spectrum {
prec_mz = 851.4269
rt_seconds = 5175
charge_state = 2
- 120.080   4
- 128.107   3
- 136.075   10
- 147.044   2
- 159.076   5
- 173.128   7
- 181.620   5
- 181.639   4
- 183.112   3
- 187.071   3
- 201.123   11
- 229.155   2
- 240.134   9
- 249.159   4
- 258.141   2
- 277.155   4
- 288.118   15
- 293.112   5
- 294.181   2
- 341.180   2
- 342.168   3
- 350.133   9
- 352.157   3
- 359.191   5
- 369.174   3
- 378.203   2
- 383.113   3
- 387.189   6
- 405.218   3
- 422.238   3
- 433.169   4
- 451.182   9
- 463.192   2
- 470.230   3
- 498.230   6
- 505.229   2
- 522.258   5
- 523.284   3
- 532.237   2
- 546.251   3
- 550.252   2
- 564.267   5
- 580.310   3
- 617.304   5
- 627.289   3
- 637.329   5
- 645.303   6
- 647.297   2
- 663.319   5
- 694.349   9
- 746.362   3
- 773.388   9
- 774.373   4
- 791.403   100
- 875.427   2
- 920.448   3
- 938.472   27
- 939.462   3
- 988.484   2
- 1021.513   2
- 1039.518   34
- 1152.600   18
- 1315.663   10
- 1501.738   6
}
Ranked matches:
1. VTGEYLTFPGGGTQFK - 99%
Monoisotopic mass: 1700.8410 Da; Mass error: -1.0 ppm; Share of listed intensity explained: 82%; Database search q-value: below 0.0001; Stretches of unproven order: V1-T2, F15-K16
Annotation: 294.18 (y_2+), 422.24 (y_3+), 523.28 (y_4+), 580.31 (y_5+), 637.33 (y_6+), 694.35 (y_7+), 791.40 (y_8+), 938.47 (y_9+), 1039.52 (y_10+), 1152.60 (y_11+), 1315.66 (y_12+), 1501.74 (y_14+), 201.12 (b_2+), 258.14 (b_3+), 387.19 (b_4+), 550.25 (b_5+), 277.16 (y_2-NH3+), 405.22 (y_3-NH3+), 773.39 (y_8-H2O+), 774.37 (y_8-NH3+), 1021.51 (y_10-H2O+), 183.11 (b_2-H2O+), 240.13 (b_3-H2O+), 369.17 (b_4-H2O+), 532.24 (b_5-H2O+), 746.36 (b_7-H2O+), 173.13 (a_2+), 359.19 (a_4+), 522.26 (a_5+), 159.08 (internal TG), 187.07 (internal GE), 288.12 (internal TGE), 293.11 (internal EY), 350.13 (internal GEY), 378.20 (internal YLT), 451.18 (internal TGEY), 498.23 (internal PGGGTQ), 120.08 (F immonium), 136.08 (Y immonium)

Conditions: The sample derives from Arabidopsis thaliana. The sample: genotype: DCS2 overexpression (YFP tag); treatment: immunoprecipitation bait DCS2 (YFP tag). Proteins were cut into peptides with trypsin. Spectra from Orbitrap Fusion, fragmentation method HCD.